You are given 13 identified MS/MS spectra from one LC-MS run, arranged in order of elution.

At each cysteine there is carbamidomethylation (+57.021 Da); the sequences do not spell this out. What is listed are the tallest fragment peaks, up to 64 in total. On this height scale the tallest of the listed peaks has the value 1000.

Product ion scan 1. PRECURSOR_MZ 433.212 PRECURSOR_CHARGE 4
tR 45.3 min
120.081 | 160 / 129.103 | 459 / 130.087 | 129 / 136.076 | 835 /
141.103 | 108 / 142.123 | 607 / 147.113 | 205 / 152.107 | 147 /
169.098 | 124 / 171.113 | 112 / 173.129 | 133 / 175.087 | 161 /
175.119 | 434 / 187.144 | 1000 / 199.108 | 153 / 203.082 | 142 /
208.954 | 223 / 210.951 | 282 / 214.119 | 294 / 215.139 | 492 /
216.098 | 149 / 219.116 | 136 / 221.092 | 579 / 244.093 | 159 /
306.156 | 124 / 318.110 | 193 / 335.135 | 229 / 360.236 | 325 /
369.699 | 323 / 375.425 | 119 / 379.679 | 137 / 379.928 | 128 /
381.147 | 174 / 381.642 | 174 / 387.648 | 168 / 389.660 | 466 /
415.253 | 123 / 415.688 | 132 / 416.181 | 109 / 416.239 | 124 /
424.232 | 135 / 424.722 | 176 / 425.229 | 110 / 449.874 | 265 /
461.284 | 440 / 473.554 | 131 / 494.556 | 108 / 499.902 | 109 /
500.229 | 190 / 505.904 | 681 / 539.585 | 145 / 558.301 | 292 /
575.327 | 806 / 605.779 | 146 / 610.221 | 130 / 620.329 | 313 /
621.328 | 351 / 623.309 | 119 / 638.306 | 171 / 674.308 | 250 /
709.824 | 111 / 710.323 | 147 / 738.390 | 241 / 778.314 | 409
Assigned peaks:
ion	m/z
y1 +R	175.119
y3 +GK	360.236
y4 +T	461.284
y5 +N	575.327
y6 +Y	738.390
y6 2+	369.699
y10 2+	605.779
y11 2+ +H	674.308
y11 3+	449.874
y12 2+ +A	709.824
y12 3+	473.554
y13 3+ +P	505.904
y13 4+	379.679
y14 3+ +T	539.585
b2 +IT	215.139
y5-NH3	558.301
a2	187.144
int(PA-CO)	141.103
int(PA)	169.098
int(TP-CO)	171.113
int(TP)	199.108
int(NT)	216.098
int(DQ)	244.093
int(PAH)	306.156
immonium Y	136.076
y13 4+ 13C	379.928
y12 2+ 13C	710.323
Sequences that fit:
1. ITPAHDQNDYNTGKR - 0.99
Modified residues: none

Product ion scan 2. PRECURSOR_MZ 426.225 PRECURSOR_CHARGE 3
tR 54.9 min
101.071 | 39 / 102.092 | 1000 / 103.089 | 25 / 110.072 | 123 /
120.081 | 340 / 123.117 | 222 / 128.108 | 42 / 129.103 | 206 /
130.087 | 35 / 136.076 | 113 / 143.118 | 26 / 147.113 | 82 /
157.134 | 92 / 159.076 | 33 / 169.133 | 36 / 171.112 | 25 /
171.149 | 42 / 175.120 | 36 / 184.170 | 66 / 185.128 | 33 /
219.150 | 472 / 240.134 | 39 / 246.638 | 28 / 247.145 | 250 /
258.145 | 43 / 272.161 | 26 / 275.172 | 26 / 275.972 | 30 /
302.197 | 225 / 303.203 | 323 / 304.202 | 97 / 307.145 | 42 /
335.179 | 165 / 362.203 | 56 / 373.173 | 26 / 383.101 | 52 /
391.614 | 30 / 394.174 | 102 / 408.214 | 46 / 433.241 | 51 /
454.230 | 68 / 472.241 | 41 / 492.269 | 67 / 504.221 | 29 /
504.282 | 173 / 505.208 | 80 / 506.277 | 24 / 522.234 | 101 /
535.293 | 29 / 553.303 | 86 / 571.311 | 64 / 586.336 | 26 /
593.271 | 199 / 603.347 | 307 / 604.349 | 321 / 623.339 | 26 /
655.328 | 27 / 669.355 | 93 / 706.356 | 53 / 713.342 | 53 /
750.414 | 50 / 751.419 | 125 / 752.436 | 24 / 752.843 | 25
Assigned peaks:
ion	m/z
y1 +K	147.113
y2 +C	307.145
y3 +S	394.174
y4 +Q	522.234
y5 +A	593.271
y6 +L	706.356
b2 +EK	258.145
b3 +D	373.173
b4 +V	472.241
b5 +V	571.311
y1-H2O	129.103
y1-NH3	130.087
y4-H2O	504.221
y4-NH3	505.208
b2-H2O	240.134
b4-H2O	454.230
b5-H2O	553.303
b8-H2O 2+	433.241
immonium Q	101.071
Sequences that fit:
1. EKDVVLAQSCK - 0.99
Modified residues: only the fixed ones

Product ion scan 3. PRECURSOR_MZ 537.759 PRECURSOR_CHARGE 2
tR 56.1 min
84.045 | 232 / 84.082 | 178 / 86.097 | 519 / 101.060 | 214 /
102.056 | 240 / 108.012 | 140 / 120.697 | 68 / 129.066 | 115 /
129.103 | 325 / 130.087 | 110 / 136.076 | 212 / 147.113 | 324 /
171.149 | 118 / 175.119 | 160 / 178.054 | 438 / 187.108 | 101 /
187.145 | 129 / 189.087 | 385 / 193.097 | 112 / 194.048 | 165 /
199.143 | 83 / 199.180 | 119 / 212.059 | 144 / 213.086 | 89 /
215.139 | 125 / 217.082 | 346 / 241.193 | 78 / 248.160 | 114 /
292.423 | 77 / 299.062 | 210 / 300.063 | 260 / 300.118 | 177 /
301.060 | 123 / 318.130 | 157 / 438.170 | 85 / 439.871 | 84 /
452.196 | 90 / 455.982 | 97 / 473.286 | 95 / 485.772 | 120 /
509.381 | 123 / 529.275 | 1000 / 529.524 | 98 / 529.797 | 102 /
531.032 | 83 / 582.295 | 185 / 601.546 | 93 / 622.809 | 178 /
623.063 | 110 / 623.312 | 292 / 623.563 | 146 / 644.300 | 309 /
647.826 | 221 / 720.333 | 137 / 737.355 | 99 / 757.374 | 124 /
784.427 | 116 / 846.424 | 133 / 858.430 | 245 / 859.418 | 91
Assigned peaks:
ion	m/z
y1 +R	175.119
y4 +PQE	529.275
y5 +D	644.300
y7 +TL	858.430
b2 +SE	217.082
b3 +T	318.130
b3-H2O	300.118
a2	189.087
immonium E-H2O	84.045
immonium L/I	86.097
immonium E	102.056
Sequences that fit:
1. SETLDPQER - 0.99
Modified residues: none

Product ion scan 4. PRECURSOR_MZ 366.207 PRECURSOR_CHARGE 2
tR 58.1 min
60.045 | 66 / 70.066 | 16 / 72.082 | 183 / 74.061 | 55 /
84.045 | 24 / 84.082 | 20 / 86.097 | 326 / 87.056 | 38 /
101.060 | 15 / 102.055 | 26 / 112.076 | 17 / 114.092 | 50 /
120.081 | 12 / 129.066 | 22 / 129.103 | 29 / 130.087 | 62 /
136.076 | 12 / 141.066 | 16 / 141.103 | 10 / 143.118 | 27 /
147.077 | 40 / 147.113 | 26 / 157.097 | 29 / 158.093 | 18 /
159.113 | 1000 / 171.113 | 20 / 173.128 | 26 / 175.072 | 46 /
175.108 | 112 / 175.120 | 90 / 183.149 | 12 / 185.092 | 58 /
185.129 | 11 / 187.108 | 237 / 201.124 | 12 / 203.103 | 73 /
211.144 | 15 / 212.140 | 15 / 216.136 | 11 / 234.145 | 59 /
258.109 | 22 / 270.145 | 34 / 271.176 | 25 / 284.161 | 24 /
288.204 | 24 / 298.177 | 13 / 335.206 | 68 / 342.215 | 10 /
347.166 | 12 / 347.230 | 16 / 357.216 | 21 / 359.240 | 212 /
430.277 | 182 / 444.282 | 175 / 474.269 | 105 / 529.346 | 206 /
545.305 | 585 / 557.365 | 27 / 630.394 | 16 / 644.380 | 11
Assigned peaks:
ion	m/z
y1 +R	175.120
y2 +I	288.204
y3 +A	359.240
y4 +D	474.269
y5 +A	545.305
y6 +V	644.380
b2 +SV	187.108
y1-NH3	158.093
y2-NH3	271.176
y3-NH3	342.215
a1	60.045
a2	159.113
int(VA-CO)	143.118
int(VA)	171.113
int(AI)	185.129
int(ADA)	258.109
immonium V	72.082
immonium L/I	86.097
Sequences that fit:
1. SVADAIR - 0.99
Modified residues: none

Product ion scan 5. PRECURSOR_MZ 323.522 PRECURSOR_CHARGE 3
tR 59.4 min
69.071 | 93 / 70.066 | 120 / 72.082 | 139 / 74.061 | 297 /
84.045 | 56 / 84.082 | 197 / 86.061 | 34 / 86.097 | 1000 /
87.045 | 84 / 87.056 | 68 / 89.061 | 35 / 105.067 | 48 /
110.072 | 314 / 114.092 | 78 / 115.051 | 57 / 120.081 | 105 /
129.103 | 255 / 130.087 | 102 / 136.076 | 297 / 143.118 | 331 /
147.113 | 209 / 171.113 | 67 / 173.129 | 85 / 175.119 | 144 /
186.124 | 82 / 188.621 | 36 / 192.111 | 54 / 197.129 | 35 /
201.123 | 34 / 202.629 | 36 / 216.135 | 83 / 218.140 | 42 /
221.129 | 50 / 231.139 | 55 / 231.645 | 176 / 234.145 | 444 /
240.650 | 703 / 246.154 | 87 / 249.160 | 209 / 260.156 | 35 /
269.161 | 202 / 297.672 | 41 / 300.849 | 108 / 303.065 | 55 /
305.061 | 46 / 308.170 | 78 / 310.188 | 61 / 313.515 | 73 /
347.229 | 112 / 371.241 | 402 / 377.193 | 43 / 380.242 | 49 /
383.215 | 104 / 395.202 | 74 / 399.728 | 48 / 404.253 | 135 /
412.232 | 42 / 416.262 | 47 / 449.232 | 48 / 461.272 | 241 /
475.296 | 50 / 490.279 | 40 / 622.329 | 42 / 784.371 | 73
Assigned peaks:
ion	m/z
y1 +K	147.113
y1 2+	74.061
y2 +S	234.145
y3 +I	347.229
y4 +G	404.253
y4 2+	202.629
y5 +G	461.272
y5 2+	231.139
y8 2+ +HSI	399.728
b2 +GI	171.113
b3 +H	308.170
b4 +S	395.202
b7 +IGG	622.329
y1-H2O	129.103
y1-NH3	130.087
y2-H2O	216.135
b4-H2O	377.193
b5-H2O	490.279
a2	143.118
int(GG-CO)	87.056
int(GG)	115.051
int(SI-CO)	173.129
int(SI)	201.123
immonium K-NH3	84.082
immonium L/I	86.097
immonium H	110.072
Sequences that fit:
1. GIHSIGGISK - 0.99
Modified residues: none

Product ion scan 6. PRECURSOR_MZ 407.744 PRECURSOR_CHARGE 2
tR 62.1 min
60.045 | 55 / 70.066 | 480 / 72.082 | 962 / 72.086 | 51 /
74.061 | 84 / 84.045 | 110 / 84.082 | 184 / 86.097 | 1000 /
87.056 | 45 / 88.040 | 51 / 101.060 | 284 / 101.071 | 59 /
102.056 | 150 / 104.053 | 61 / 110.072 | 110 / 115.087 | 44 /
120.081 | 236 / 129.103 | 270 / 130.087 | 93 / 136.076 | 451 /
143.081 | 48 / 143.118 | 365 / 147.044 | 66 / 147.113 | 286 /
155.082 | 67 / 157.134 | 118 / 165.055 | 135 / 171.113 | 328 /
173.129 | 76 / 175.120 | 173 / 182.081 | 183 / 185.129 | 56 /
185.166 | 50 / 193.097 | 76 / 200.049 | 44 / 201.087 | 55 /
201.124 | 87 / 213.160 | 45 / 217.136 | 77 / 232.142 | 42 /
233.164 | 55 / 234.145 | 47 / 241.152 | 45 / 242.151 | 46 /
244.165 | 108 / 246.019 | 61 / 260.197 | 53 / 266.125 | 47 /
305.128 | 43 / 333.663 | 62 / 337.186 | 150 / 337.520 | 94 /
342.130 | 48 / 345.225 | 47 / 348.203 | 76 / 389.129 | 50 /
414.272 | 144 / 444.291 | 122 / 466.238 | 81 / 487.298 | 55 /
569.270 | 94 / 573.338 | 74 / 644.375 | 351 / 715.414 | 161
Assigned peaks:
ion	m/z
y1 +R	175.120
y2 +G	232.142
y3 +L	345.225
y4 +V	444.291
y5 +E	573.338
y6 +A	644.375
y7 +A	715.414
b2 +VA	171.113
b3 +A	242.151
a2	143.118
immonium V	72.082
immonium E-H2O	84.045
immonium L/I	86.097
immonium E	102.056
Sequences that fit:
1. VAAEVLGR - 0.99
Modified residues: none

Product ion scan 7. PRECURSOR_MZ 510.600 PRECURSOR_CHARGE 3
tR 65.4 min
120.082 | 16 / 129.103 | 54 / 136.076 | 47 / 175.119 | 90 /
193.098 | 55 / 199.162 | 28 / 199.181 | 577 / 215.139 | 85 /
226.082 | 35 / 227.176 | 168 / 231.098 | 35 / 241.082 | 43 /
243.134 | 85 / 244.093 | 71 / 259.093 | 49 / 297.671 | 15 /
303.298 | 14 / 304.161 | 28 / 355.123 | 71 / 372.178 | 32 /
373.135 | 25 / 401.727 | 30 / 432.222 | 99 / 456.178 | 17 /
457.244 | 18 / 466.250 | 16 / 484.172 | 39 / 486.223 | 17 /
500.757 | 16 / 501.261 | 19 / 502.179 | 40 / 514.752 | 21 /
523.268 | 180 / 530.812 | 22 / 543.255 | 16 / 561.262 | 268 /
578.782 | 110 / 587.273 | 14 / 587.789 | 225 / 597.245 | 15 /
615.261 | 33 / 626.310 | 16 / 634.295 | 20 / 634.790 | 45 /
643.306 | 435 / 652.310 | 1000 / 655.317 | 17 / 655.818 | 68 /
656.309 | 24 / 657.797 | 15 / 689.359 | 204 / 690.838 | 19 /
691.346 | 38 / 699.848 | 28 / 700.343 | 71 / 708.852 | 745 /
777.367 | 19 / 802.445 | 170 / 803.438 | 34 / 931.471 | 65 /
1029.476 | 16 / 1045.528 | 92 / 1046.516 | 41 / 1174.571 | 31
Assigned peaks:
ion	m/z
y1 +R	175.119
y2 +E	304.161
y3 +Q	432.222
y4 +E	561.262
y5 +K	689.359
y6 +L	802.445
y6 2+	401.727
y7 2+ +E	466.250
y8 +N	1045.528
y8 2+	523.268
y9 +E	1174.571
y9 2+	587.789
y10 2+ +E	652.310
y11 2+ +L	708.852
b2 +IL	227.176
y4-H2O	543.255
y7-H2O 2+	457.244
y8-NH3 2+	514.752
y9-H2O 2+	578.782
y10-H2O 2+	643.306
y11-H2O 2+	699.848
y11-NH3 2+	700.343
a2	199.181
int(LE-CO)	215.139
int(EN-H2O)	226.082
int(EE-CO)	231.098
int(EE-H2O)	241.082
int(LE)	243.134
int(EN)	244.093
int(EE)	259.093
int(EEN-H2O)	355.123
int(LEE)	372.178
int(EEN)	373.135
int(LEEN)	486.223
int(EENE)	502.179
Sequences that fit:
1. ILEENELKEQER - 0.99
Modified residues: none

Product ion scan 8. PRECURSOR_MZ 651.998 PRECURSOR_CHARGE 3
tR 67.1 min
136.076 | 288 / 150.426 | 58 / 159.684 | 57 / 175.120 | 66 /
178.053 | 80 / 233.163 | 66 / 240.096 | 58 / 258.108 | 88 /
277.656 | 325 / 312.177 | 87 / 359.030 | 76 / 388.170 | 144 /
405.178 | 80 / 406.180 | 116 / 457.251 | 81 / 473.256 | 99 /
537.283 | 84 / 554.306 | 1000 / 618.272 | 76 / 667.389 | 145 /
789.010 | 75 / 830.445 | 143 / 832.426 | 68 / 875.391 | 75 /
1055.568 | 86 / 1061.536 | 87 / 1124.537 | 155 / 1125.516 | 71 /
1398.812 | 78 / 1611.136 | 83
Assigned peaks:
ion	m/z
y1 +R	175.120
y4 +PNA	457.251
y5 +P	554.306
y5 2+	277.656
y6 +I	667.389
y7 +Y	830.445
y10 +PGA	1055.568
b12	1124.537
y5-NH3	537.283
immonium Y	136.076
Sequences that fit:
1. GSTTTVQHSPGAYIPPNAR - 0.90
Modified residues: none

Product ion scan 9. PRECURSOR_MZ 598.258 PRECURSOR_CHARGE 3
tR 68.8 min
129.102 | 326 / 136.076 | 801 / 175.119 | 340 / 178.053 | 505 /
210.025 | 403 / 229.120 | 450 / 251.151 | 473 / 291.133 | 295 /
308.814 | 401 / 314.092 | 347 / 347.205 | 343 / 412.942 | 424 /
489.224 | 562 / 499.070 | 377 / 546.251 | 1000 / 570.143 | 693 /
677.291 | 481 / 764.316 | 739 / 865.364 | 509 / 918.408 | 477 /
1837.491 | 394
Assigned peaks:
ion	m/z
y1 +R	175.119
y4 +PCG	489.224
y5 +G	546.251
y6 +M	677.291
y7 +S	764.316
y8 +T	865.364
Sequences that fit:
1. ELHQM(+15.99)CLTSMGPCGR - 0.90
Modified residues: oxidation on M5

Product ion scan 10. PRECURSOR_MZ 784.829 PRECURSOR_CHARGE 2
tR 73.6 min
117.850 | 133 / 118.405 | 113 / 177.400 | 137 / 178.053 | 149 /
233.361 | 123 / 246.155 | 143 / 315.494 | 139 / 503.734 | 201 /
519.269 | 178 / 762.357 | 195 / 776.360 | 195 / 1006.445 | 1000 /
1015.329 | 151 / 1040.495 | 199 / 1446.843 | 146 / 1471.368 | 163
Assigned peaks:
ion	m/z
y2 +AR	246.155
y4 +LC	519.269
y8	1006.445
y8 2+	503.734
Sequences that fit:
1. FGEDNPCETLCAR - 0.90
Modified residues: only the fixed ones

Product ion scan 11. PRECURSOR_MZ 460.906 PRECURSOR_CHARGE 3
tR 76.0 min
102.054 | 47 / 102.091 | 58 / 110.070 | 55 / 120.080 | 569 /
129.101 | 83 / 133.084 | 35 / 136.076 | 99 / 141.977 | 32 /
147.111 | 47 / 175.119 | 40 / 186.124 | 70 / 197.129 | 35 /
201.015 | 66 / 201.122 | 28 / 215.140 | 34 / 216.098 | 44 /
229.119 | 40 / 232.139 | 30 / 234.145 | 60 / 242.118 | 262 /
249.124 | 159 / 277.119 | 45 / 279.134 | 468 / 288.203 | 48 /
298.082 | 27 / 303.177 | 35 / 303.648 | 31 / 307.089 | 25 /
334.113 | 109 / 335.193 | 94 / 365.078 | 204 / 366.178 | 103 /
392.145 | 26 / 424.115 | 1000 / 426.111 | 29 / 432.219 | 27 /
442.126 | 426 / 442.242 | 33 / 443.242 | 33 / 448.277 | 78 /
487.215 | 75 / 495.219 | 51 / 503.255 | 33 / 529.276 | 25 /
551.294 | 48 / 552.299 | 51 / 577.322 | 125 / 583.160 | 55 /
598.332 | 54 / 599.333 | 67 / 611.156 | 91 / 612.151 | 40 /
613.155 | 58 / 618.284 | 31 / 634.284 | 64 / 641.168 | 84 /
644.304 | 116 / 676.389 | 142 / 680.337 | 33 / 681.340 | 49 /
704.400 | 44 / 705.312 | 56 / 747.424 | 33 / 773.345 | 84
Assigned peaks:
ion	m/z
y1 +K	147.111
y2 +S	234.145
y3 +T	335.193
y4 +I	448.277
y5 +E	577.322
y6 +V	676.389
y7 +A	747.424
b4	487.215
b5 +F	634.284
y1-H2O	129.101
immonium E	102.054
immonium F	120.080
Sequences that fit:
1. DKDQFAVEITSK - 0.99
Modified residues: none

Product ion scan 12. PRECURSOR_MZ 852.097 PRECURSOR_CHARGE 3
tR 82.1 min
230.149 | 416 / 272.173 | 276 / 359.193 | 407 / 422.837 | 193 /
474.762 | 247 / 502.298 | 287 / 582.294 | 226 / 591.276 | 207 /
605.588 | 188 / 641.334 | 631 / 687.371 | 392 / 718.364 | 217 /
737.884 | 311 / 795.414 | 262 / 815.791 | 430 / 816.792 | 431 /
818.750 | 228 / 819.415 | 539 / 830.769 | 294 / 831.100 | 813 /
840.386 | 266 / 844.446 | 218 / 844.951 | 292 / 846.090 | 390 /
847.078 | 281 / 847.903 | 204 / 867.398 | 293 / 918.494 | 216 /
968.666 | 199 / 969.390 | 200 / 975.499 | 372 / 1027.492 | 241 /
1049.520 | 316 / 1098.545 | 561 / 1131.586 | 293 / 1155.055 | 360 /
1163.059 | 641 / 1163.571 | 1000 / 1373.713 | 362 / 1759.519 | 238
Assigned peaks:
ion	m/z
y4	502.298
y6 +TD	718.364
y7 +T	819.415
y10 +TDK	1163.571
y10 2+	582.294
y12 +PL	1373.713
y12 2+	687.371
y13 2+ +T	737.884
y15 2+ +VN	844.446
y17 2+ +DF	975.499
y19 2+ +VM(+15.99)	1098.545
y20 2+ +E	1163.059
b2 +TK	230.149
b3 +E	359.193
b7	867.398
b10 2+ +VNT	591.276
precursor-H2O 3+	846.090
y15 2+ 13C	844.951
Sequences that fit:
1. TKEVM(+15.99)DFVNTPLTDKTTDEVVR - 0.90
Modified residues: oxidation on M5

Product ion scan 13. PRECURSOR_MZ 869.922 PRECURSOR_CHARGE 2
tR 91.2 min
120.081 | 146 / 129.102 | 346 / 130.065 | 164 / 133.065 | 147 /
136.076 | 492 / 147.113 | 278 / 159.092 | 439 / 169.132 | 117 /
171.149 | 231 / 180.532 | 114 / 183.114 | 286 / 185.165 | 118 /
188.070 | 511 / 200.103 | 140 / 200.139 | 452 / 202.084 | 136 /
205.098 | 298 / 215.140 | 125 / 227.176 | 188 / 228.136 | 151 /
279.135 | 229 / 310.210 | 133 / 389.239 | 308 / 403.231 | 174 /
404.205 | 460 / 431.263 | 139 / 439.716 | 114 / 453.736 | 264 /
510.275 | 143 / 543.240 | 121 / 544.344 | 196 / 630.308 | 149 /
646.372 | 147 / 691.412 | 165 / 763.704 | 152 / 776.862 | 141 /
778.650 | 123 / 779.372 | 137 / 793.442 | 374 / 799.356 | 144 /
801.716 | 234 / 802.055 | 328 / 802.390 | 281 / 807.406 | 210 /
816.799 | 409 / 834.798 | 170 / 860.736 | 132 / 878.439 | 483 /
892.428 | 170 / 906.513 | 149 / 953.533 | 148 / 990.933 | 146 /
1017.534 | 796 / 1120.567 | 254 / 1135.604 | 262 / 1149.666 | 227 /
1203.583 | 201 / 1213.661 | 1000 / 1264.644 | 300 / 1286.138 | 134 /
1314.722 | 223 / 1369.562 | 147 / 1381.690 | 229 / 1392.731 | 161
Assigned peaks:
ion	m/z
y1 +K	147.113
y3 +IE	389.239
y6 +GTV	646.372
y7 +F	793.442
y8 +L	906.513
y10 +ND	1135.604
y11 +E	1264.644
y13 2+ +CQ	776.862
y1-H2O	129.102
immonium F	120.081
Sequences that fit:
1. VSCQENDLFGTVIEK - 0.90
Modified residues: only the fixed ones

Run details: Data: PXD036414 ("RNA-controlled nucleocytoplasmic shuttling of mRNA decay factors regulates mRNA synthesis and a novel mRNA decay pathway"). Organism of origin: Saccharomyces cerevisiae. FLAG-tagged Xrn1 interactome affinity purified from yeast, separated by SDS-PAGE, in-gel trypsin digestion, LC-MS/MS on Q Exactive. Recorded for this sample: treatment: anti-FLAG pull-down (bait Xrn1-FLAG); extract: SDS-PAGE in-gel tryptic digest. Peptides were generated by digestion with trypsin. Run on Q Exactive, fragmented with HCD.